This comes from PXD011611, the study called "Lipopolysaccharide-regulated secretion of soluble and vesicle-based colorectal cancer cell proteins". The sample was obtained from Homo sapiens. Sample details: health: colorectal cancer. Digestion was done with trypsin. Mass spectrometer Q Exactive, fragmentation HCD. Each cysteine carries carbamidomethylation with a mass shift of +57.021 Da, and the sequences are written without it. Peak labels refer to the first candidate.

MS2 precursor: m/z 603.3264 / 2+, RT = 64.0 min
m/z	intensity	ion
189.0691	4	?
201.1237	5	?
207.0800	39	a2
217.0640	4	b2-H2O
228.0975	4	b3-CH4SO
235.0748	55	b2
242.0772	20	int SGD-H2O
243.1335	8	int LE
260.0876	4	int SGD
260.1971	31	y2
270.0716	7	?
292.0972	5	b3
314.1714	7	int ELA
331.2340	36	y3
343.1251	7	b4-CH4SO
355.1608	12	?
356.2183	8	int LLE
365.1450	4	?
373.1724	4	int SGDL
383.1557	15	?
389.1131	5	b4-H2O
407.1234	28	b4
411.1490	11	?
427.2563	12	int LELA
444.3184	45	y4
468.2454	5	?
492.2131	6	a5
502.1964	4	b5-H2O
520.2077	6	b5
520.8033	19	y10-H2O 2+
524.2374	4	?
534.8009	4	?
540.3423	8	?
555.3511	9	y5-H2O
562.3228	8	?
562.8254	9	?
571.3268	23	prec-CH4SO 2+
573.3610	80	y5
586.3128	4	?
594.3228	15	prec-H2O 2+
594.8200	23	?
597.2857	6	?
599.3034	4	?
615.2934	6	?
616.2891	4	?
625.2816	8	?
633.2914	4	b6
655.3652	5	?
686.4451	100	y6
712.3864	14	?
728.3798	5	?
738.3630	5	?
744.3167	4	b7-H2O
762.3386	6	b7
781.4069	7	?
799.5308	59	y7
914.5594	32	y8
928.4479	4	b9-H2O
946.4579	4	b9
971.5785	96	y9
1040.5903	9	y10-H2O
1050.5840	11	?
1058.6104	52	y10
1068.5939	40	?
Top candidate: M(+15.99)SGDLLELALK (99%)
Error: +0.8 ppm
Explained intensity: 78%
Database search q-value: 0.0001
Residues the ladder does not order: L10-K11